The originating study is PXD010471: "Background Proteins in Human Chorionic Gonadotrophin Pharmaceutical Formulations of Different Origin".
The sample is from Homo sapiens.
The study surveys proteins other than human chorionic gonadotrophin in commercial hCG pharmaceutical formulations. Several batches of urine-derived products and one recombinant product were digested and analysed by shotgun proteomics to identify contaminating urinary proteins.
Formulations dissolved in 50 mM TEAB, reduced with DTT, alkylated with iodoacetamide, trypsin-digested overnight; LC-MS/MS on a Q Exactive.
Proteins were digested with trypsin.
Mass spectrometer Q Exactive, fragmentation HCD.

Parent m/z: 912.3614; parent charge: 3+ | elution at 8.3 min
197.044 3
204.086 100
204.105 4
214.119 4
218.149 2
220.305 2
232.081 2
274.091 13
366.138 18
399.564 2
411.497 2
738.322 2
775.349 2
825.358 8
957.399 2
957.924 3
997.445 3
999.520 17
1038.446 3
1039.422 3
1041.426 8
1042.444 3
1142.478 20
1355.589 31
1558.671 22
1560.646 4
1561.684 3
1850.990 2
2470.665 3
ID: N[+1378.4757]VTSESTC[+57.0215]C[+57.0215]VAK at M+1 - 90%
Modifications: an N-glycan of composition HexNAc2Hex6 on N1, carbamidomethylation on C8 and carbamidomethylation on C9 | Formula: C104H176N18O62S2 | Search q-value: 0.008 | Observed mass: 2734.062 Da (M+1 peak) | Order not fixed by the main ion series: N1-V2, S4-E5, T7-V10, A11-K12
What each peak is:
* 204.086 = HexNAc
* 214.119 = b2
* 218.149 = y2
* 366.138 = HexHexNAc
* 738.322 = y6
* 825.358 = y7
* 1041.426 = y9
* 1142.478 = y10
* 1355.589 = Y0
* 1558.671 = Y1